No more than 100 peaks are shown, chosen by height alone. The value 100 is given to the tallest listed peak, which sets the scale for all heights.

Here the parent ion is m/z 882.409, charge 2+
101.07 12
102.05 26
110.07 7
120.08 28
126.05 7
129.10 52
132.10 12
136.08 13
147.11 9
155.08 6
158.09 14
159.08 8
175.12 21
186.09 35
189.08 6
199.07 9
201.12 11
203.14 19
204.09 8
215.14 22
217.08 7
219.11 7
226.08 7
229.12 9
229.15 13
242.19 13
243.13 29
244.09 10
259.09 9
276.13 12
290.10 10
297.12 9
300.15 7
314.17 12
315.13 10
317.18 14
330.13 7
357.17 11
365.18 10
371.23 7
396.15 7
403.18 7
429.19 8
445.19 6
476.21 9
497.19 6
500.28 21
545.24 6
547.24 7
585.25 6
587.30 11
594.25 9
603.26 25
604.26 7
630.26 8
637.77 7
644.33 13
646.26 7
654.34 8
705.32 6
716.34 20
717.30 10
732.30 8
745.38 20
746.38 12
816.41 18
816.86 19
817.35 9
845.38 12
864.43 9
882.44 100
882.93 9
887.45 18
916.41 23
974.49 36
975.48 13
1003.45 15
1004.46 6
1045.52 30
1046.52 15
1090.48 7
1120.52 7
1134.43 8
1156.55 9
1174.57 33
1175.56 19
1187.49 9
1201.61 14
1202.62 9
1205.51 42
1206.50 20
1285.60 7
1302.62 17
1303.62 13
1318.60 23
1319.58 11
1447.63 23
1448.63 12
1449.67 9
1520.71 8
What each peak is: y1+ +L 132.10 | y2+ +A 203.14 | y3+ +N 317.18 | b2+ +LK 242.19 | b3+ +E 371.23 | b5+ +SE 587.30 | b6+ +E 716.34 | b7+ +E 845.38 | b8+ +A 916.41 | b9+ +S 1003.45 | b10+ +S 1090.48 | b11+ +D 1205.51 | b11++ 603.26 | b12+ +L 1318.60 | b13+ +E 1447.63 | b15++ +NA 816.86 | y3-NH3+ 300.15 | y4-NH3+ 429.19 | b11-H2O+ 1187.49 | b11-H2O++ 594.25 | internal SSD 290.10 | internal ENA-H2O 297.12 | internal ENA 315.13 | internal EEA 330.13 | internal LEN 357.17 | internal SSDL 403.18 | internal SDLE 445.19 | imm E 102.05 | b9+ 13C 1004.46 | b11+ 13C 1206.50 | b13+ 13C 1448.63
ID: LKESEEEASSDLENAL
Confidence: 99%
PTMs: none
Molecular formula: C72H118N18O33
Theoretical neutral mass: 1762.8109 Da
Matched intensity: 31%
Bond coverage: 13 of 15
Peptide ends: one end was not made by the enzyme

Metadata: Sample: Actinia fragacea. Conditions of this sample: extract: SDT buffer protein extract, trypsin digest. Proteins were cut into peptides with trypsin. Run on Q Exactive HF.